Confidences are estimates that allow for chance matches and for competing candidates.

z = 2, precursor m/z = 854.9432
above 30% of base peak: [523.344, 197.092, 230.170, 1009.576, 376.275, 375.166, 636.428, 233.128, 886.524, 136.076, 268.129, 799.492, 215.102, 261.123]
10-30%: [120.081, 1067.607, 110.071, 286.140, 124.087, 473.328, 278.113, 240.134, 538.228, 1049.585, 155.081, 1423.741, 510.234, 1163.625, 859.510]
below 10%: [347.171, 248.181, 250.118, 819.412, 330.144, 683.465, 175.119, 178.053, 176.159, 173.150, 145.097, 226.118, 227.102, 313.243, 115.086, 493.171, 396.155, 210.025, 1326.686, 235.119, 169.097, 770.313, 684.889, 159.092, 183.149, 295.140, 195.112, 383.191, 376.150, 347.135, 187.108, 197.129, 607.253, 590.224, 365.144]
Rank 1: (+42.01)-ATAPYNYSYIFK(+229.16)
Chance of being right: 99%
Chemical formula: C80[13C]4H118N15[15N]O22 | Calculated monoisotopic mass: 1707.8711 Da | Share of listed intensity explained: 70% | Bond coverage: 10 of 11 | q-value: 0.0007 | Residues whose order the peaks leave open: A1-T2
Interpreted peaks: 376.275 = y(1); 523.344 = y(2); 636.428 = y(3); 799.492 = y(4); 886.524 = y(5); 1049.585 = y(6); 1163.625 = y(7); 1326.686 = y(8); 1423.741 = y(9); 215.102 = b(2); 286.140 = b(3); 383.191 = b(4); 197.092 = b(2)-H2O; 268.129 = b(3)-H2O; 187.108 = a(2); 169.097 = AP internal; 233.128 = PY-CO internal; 250.118 = YN-CO internal; 261.123 = PY internal; 278.113 = YN internal; 347.135 = NYS-H2O internal; 365.144 = NYS internal; 375.166 = PYN internal; 538.228 = PYNY internal; 120.081 = F immonium; 136.076 = Y immonium; 230.170 = whole tag

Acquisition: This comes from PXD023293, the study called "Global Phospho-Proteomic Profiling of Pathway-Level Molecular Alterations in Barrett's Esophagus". organism=Homo sapiens. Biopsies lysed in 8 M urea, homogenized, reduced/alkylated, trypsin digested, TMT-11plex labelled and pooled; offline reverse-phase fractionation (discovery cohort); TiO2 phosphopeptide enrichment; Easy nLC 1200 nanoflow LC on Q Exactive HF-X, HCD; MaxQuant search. The sample: material: esophageal biopsy; multiplexed: Barrett's esophagus, paired adjacent normal and non-Barrett's control biopsies. The peptides result from digestion with trypsin. Instrument of acquisition: Q Exactive HF-X. Multiply charged fragments may be listed at their singly charged m/z, since the data were charge-deconvoluted.